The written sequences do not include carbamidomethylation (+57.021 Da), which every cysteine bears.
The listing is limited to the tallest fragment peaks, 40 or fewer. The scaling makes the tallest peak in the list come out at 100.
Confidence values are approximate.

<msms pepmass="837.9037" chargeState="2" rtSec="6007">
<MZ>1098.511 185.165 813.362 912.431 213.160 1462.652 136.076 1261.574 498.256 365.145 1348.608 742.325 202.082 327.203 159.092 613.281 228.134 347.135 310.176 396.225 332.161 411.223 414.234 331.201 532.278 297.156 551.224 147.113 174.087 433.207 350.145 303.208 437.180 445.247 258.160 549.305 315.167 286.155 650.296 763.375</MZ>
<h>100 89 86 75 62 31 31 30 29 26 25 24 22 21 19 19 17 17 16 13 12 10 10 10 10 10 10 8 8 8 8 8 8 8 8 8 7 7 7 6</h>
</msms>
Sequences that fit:
1. VLNSYWVAEDSTYK: 99%
Chemical formula: C77H111N17O25
Backbone bonds with an ion: 12 of 13
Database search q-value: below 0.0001
Species: Caenorhabditis elegans
Stretches of unproven order: V1-L2
Marked peaks: 147.113 (y1); 310.176 (y2); 411.223 (y3); 498.256 (y4); 613.281 (y5); 742.325 (y6); 813.362 (y7); 912.431 (y8); 1098.511 (y9); 1261.574 (y10); 1348.608 (y11); 1462.652 (y12); 213.160 (b2); 327.203 (b3); 414.234 (b4); 763.375 (b6); 396.225 (b4-H2O); 185.165 (a2); 174.087 (internal-NS-CO); 202.082 (internal-NS); 228.134 (internal-LN); 258.160 (internal-WV-CO); 286.155 (internal-WV); 297.156 (internal-LNS-H2O); 315.167 (internal-LNS); 347.135 (internal-NSY-H2O); 365.145 (internal-NSY); 437.180 (internal-SYW); 551.224 (internal-NSYW); 136.076 (imm(Y)); 159.092 (imm(W))

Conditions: The sample was taken from Caenorhabditis elegans. Experimental condition: material: whole animals, neuronal proteins labelled by TurboID; genotype: pan-neuronal pkc-1(A160E) gain of function; pan-neuronal TurboID; time: young adult; extract: streptavidin-enriched proteins, total peptides. Peptides were produced with trypsin as the protease. Measured on Q Exactive HF (HCD).